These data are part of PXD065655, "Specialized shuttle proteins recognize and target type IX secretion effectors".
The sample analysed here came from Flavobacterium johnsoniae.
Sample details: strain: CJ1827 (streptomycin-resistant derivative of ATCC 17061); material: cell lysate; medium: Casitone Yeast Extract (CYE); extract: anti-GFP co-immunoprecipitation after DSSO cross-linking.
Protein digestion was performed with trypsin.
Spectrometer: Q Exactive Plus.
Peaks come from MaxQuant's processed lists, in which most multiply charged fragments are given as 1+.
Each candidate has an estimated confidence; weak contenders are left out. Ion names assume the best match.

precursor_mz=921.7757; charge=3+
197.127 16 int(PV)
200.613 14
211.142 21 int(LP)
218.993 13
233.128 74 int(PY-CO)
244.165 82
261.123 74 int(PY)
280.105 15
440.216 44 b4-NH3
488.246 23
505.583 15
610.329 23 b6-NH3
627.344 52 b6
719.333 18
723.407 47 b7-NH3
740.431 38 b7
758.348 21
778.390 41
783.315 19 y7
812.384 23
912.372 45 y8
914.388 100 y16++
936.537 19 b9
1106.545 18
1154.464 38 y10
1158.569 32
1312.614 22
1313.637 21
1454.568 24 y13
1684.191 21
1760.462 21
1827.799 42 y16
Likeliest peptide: QNTIAVLPVPYLNADNQESSEDM[Oxidation]AK, fairly confident
Molecular formula: C117H187N31O44S
Bonds covered: 7 of 24
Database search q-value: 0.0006
Protein match: Uncharacterized protein (SAMN05444388_10628, A0A1M5PS38)
Protein positions: 101-125
Measured neutral mass: 2762.305 Da
Order taken from the database: Q1-V6, P8-V9, P10-L12, N13-D15, N16-Q17, S19-K25